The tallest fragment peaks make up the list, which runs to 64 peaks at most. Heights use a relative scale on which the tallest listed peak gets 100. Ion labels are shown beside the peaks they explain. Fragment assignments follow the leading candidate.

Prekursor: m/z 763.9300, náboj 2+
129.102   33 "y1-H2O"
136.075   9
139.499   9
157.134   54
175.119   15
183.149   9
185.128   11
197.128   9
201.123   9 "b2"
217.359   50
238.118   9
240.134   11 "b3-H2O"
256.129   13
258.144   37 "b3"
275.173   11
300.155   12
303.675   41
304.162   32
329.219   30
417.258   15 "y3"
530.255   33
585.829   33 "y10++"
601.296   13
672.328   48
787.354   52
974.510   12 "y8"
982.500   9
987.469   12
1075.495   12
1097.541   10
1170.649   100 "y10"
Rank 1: ISGVPVVETLDNRK (0.90)
Modified residues: none; Theoretical neutral mass: 1525.8464 Da; Mass error: -0.6 ppm; Bonds covered: 5 of 13; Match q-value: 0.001; From protein: Inosine-5'-monophosphate dehydrogenase (guaB, A0AAX1K1D5); Protein's organism: Streptococcus mutans; Order taken from the database: I1-S2, P5-V6, V7-D11, N12-K14

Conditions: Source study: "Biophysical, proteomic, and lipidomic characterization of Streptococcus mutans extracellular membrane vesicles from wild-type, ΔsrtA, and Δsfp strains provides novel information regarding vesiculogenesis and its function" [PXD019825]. Material from Streptococcus mutans serotype C was analysed. The sample: material: cytoplasmic membrane; medium: Terleckyj defined medium; genotype: wild type. Protease: trypsin. MS used: Q Exactive HF.